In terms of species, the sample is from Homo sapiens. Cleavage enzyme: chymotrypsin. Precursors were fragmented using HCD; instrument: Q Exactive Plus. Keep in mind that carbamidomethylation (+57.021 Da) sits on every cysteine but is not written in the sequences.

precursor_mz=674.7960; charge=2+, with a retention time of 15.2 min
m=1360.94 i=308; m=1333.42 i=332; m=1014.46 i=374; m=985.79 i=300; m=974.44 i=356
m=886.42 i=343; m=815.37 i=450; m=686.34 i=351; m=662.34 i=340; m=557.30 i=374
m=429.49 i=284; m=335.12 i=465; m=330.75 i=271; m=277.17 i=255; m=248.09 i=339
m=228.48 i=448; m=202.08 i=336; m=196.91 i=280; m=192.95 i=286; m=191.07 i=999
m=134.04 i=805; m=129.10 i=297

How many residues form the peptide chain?
Length: 13 residues.

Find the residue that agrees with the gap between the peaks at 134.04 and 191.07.
Measured gap 57.03 versus residue mass 57.02: a match to glycine (G).

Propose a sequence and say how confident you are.
KEEVAEEAQSGGD (confidence 0.99)

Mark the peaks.
134.04 -> y1; 191.07 -> y2; 202.08 -> internal-SGG; 248.09 -> y3; 335.12 -> y4; 557.30 -> b5; 686.34 -> b6; 815.37 -> b7; 886.42 -> b8; 1014.46 -> b9

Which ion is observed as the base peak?
Ion y2 is the peak at m/z 191.07: the last 2 residues (GD), charge 1+.

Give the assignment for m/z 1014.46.
The ion b9 gives the peak at m/z 1014.46; it corresponds to the first 9 residues (KEEVAEEAQ), charge 1+.